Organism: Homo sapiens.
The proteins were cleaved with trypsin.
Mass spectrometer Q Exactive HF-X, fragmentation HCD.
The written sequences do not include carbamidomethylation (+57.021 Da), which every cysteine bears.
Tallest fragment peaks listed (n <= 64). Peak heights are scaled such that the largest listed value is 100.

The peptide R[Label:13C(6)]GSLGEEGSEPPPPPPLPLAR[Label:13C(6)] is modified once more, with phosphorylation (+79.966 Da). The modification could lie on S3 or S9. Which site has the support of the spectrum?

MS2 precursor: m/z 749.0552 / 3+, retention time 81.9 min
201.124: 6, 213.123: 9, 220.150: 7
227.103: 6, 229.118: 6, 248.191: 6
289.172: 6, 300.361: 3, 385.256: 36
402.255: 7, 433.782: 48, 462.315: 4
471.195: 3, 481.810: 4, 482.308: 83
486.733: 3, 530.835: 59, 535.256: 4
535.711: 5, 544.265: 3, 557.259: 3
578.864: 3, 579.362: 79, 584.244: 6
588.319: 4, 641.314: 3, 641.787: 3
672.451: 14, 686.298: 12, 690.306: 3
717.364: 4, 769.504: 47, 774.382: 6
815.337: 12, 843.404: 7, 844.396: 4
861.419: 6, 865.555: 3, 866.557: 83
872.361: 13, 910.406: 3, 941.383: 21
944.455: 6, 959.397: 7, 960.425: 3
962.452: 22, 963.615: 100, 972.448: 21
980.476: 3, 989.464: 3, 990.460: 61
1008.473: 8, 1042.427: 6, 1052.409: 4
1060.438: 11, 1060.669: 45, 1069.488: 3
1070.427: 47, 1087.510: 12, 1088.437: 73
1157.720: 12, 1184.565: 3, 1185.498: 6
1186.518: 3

Checked against b6 at 686.298, b7 at 815.337 and b8 at 872.361: S3 fits, no fit for S9. Site = S3; peptide = R[Label:13C(6)]GS[Phospho]LGEEGSEPPPPPPLPLAR[Label:13C(6)].

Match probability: 0.99
Peak identities: 462.32 (y4), 672.45 (y6), 769.50 (y7), 385.26 (y7^2+), 866.56 (y8), 433.78 (y8^2+), 963.62 (y9), 482.31 (y9^2+), 1060.67 (y10), 530.84 (y10^2+), 1157.72 (y11), 579.36 (y11^2+), 220.15 (b2), 557.26 (b5), 686.30 (b6), 815.34 (b7), 872.36 (b8), 959.40 (b9), 1088.44 (b10), 1185.50 (b11), 690.31 (b13^2+), 289.17 (b3-H3PO4), 402.26 (b4-H3PO4), 588.32 (b6-H3PO4), 717.36 (b7-H3PO4), 774.38 (b8-H3PO4), 861.42 (b9-H3PO4), 941.38 (b9-H2O), 471.20 (b9-H2O^2+), 990.46 (b10-H3PO4), 1070.43 (b10-H2O), 1087.51 (b11-H3PO4), 544.27 (b11-H3PO4^2+), 584.24 (b11-H2O^2+), 1184.57 (b12-H3PO4), 641.31 (b13-H3PO4^2+), 1060.44 (a10), 227.10 (EP internal)